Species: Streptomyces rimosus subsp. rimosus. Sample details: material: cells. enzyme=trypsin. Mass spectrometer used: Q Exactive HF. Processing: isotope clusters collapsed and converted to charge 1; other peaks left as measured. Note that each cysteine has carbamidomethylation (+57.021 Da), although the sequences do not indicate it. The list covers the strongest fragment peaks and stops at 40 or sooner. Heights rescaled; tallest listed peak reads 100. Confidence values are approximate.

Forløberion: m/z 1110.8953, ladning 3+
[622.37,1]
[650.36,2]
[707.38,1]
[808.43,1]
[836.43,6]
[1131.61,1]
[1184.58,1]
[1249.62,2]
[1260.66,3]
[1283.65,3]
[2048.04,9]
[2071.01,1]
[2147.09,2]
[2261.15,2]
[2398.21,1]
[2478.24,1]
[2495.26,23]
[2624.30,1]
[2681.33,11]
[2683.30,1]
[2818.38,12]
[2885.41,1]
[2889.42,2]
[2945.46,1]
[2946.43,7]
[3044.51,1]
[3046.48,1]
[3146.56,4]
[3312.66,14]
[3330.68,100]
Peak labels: y10 1131.61, y11 1260.66, y18 2048.04, y19 2147.09, y20 2261.15, y21 2398.21, y22 2495.26, y23 2624.30, y24 2681.33, y25 2818.38, y26 2889.42, y27 2946.43, y29 3146.56, b7 650.36, b8 707.38, b9 836.43, b12 1184.58, b13 1283.65, b27 2885.41, y22-NH3 2478.24, a7 622.37, a9 808.43, p 3330.68
Top hit: LATVGAHGEPHNVPVSFEIDEERGTIEITGR (90%)
Modifications: none
Chemical formula: C144H228N42O49
Precursor mass error: +0.0 ppm
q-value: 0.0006
Protein's organism: Streptomyces rimosus
Measured neutral mass: 3329.664 Da